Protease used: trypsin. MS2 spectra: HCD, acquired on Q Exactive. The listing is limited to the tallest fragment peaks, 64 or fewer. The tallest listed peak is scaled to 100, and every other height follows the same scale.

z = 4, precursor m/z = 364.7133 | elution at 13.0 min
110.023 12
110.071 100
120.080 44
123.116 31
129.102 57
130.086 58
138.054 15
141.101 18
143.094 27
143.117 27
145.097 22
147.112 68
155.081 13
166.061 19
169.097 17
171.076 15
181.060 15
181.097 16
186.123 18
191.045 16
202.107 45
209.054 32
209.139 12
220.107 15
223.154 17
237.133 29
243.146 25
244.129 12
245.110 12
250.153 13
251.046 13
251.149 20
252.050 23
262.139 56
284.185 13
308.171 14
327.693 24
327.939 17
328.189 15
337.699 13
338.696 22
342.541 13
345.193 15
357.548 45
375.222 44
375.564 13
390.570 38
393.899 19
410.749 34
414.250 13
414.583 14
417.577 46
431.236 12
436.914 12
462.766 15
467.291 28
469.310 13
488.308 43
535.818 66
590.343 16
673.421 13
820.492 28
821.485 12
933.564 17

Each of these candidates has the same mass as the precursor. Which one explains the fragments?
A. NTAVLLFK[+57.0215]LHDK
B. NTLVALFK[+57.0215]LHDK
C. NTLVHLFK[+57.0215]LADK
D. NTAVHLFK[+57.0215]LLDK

D (NTAVHLFK[+57.0215]LLDK).

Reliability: probable, 90%
Fragment ions: immonium H 110.071, y1 147.112, y8^2 535.818, y1-NH3 130.086, y1-H2O 129.102, y2 262.139, y8^3 357.548, immonium F 120.080, y3 375.222, y4 488.308, y9^3 390.570, y6^2 410.749, internal VH 237.133, y7^2 467.291, y6 820.492, internal HL 251.149, internal HL-CO 223.154, y7 933.564, y10^3 M+1 414.583, internal AVH 308.171, y10^3 414.250, y5 673.421, y2-NH3 245.110, y2-H2O 244.129, internal VH-CO 209.139